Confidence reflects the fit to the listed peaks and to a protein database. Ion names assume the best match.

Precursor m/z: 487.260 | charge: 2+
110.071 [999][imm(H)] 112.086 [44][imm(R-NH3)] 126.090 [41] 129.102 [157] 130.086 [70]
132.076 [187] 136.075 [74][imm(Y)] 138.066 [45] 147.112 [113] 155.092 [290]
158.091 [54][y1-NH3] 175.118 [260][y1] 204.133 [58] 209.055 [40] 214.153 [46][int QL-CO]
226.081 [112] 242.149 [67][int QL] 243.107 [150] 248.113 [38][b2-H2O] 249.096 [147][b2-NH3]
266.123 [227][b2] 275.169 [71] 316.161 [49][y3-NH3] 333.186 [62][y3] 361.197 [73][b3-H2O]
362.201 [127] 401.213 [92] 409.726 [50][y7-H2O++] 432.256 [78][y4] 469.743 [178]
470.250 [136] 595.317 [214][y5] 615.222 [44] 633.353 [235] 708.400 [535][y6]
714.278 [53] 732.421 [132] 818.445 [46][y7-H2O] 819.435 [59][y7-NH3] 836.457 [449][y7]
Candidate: HQLYVASR (confidence 99%)
Formula: C43H68N14O12
Calculated monoisotopic mass: 972.5141 Da
Intensity explained: 61%
Backbone bonds with an ion: 6 of 7
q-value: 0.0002
Protein's organism: Homo sapiens

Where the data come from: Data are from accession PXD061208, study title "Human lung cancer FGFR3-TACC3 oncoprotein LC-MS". Species of origin: Homo sapiens. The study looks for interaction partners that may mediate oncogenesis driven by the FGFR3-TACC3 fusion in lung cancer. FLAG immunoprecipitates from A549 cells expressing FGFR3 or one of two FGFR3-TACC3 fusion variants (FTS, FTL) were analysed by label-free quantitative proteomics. Sample details: strain: A549; material: cell lysate immunoprecipitate; genotype: FGFR3 overexpression; extract: anti-FLAG immunoprecipitation. The protease used was trypsin. Which instrument and fragmentation? Orbitrap Exploris 480 and HCD.